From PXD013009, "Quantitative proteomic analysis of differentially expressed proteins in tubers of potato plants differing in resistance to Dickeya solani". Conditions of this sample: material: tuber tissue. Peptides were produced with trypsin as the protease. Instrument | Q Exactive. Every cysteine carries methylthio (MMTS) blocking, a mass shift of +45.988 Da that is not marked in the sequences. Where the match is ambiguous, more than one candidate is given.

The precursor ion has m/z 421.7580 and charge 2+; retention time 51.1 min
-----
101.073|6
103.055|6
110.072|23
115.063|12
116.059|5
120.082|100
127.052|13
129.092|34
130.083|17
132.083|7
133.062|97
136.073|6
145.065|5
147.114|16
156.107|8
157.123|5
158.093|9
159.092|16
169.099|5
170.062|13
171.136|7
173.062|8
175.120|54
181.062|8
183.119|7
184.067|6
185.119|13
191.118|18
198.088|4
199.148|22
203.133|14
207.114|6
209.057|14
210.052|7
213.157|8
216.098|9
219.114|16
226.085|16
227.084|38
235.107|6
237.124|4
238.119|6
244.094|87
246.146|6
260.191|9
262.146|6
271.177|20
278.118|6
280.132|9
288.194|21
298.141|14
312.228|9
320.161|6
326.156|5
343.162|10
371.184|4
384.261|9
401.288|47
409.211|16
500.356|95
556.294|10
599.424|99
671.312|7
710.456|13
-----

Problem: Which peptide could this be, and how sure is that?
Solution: DQVVLIR
Posterior probability: 0.85
Close rivals: something unlisted [0.15]

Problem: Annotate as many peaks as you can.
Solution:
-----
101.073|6 Imm-Q
103.055|6 none
110.072|23 none
115.063|12 none
116.059|5 none
120.082|100 none
127.052|13 none
129.092|34 none
130.083|17 none
132.083|7 none
133.062|97 none
136.073|6 none
145.065|5 none
147.114|16 none
156.107|8 none
157.123|5 none
158.093|9 y1-NH3
159.092|16 none
169.099|5 none
170.062|13 none
171.136|7 none
173.062|8 none
175.120|54 y1
181.062|8 none
183.119|7 none
184.067|6 none
185.119|13 none
191.118|18 none
198.088|4 none
199.148|22 none
203.133|14 none
207.114|6 none
209.057|14 none
210.052|7 none
213.157|8 none
216.098|9 a2
219.114|16 none
226.085|16 b2-H2O
227.084|38 none
235.107|6 none
237.124|4 none
238.119|6 none
244.094|87 b2
246.146|6 none
260.191|9 none
262.146|6 none
271.177|20 y2-NH3
278.118|6 none
280.132|9 none
288.194|21 none
298.141|14 none
312.228|9 VVL internal
320.161|6 none
326.156|5 none
343.162|10 b3
371.184|4 none
384.261|9 y3-NH3
401.288|47 y3
409.211|16 none
500.356|95 y4
556.294|10 none
599.424|99 y5
671.312|7 none
710.456|13 y6-NH3
-----

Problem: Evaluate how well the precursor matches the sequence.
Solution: Since the calculated m/z is 421.7584, the error works out to -0.8 ppm.

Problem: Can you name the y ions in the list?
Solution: y1, y3, y4 and y5.

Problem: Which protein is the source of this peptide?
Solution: aspartate--tRNA ligase (KY290_025870, A0ABQ7UUU1), residues 93 to 99.